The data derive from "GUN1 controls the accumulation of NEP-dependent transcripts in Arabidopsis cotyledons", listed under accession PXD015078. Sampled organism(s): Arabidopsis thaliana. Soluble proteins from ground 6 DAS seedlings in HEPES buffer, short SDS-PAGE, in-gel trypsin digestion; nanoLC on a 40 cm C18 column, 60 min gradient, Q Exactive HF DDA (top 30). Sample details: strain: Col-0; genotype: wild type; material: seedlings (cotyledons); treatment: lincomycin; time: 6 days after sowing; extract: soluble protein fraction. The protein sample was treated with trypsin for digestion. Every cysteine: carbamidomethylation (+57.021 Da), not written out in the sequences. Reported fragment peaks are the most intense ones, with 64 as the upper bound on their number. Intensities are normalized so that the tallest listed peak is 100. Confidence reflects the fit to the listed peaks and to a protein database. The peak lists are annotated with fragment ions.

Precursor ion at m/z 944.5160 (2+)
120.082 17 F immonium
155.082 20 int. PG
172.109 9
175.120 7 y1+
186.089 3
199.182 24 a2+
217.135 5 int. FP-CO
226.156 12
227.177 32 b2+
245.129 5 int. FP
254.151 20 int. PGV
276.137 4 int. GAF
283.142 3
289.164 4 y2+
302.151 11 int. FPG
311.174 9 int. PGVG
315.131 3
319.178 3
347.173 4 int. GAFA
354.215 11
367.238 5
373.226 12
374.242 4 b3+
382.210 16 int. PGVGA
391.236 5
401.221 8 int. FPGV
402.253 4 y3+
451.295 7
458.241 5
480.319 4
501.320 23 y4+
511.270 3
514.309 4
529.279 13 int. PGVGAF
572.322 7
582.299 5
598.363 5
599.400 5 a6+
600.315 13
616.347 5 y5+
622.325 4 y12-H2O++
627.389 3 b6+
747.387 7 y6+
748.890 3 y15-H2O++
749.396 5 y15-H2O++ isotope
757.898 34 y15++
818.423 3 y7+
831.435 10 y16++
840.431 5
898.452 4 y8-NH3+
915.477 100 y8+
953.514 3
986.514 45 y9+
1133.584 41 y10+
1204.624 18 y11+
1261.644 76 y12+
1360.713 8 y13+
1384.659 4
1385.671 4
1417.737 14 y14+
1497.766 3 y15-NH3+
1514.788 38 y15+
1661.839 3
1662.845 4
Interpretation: LIFPGVGAFAPAMDVLNR (prob. 99%)
Chemical formula: C88H138N22O22S; Calculated monoisotopic mass: 1887.0077 Da; Bonds covered: 16 of 17; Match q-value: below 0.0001; Observed mass: 1887.017 Da